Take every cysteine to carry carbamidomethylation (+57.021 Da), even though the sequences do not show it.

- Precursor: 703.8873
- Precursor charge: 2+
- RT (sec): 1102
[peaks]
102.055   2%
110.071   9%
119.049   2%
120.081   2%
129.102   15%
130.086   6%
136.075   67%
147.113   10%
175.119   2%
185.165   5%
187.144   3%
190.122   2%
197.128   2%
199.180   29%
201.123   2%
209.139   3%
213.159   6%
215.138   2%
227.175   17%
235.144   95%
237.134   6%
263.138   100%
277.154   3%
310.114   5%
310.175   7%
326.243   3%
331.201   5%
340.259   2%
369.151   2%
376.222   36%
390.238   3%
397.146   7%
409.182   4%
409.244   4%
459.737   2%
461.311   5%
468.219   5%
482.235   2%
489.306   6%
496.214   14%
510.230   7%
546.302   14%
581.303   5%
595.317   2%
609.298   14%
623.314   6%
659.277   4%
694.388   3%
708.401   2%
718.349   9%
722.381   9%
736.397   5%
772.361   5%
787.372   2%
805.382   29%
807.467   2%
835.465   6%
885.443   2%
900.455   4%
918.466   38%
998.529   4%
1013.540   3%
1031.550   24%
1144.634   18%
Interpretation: YVIILSGDHVYK
Conf.: 99%
Error: -0.4 ppm; Matched intensity: 83%; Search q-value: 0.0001; Precursor neutral mass: 1405.760 Da; Order not fixed by the main ion series: Y1-V2, G7-D8
Identified fragments: immonium H = 110.071 | y(1)-H2O = 129.102 | y(1)-NH3 = 130.086 | immonium Y = 136.075 | y(1) = 147.113 | VI-CO internal = 185.165 | II-CO internal = 199.180 | LS internal = 201.123 | HV-CO internal = 209.139 | VI internal = 213.159 | II internal = 227.175 | a(2) = 235.144 | HV internal = 237.134 | b(2) = 263.138 | GDH internal = 310.114 | y(2) = 310.175 | VII internal = 326.243 | IIL internal = 340.259 | b(3) = 376.222 | SGDH internal = 397.146 | GDHV internal = 409.182 | y(3) = 409.244 | y(8)^2 = 459.737 | a(4) = 461.311 | b(4) = 489.306 | y(4) = 546.302 | y(6) = 718.349 | y(7)-H2O = 787.372 | y(7) = 805.382 | y(8)-H2O = 900.455 | y(8) = 918.466 | b(9) = 998.529 | y(9)-H2O = 1013.540 | y(9) = 1031.550 | y(10) = 1144.634

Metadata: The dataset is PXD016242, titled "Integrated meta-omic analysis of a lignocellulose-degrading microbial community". Sample conditions: organism: SEM1b microbial consortium (Ruminiclostridium thermocellum, Coprothermobacter proteolyticus, Methanothermobacter thermautotrophicus and others); material: cells from culture; medium: spruce cellulose medium; time: 18 h. Protein cleavage by trypsin. Fragment spectra were generated by HCD and measured on Q Exactive.